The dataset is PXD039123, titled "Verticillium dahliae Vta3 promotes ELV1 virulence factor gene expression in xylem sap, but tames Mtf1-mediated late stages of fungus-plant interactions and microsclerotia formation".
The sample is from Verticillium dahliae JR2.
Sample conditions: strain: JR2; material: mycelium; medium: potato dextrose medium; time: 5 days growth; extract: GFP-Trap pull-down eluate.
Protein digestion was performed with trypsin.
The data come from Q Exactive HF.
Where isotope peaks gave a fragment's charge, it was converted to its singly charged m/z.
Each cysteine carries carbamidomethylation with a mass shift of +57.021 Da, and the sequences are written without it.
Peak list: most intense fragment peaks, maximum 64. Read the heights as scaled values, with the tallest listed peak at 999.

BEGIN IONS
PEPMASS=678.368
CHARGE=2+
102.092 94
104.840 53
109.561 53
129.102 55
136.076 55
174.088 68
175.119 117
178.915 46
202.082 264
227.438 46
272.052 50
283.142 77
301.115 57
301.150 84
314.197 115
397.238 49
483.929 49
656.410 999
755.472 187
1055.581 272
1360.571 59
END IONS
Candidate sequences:
1. NSVDNAVPSLALR [90%]
Formula: C57H98N18O20 | Monoisotopic mass: 1354.7205 Da | Intensity explained: 75% | Stretches of unproven order: N1-S2, D4-A6, P8-L12
Annotated peaks:
174.088	a2
175.119	y1
202.082	b2
283.142	b3-H2O
301.115	int. DNA
301.150	b3
656.410	y6
755.472	y7
1055.581	y10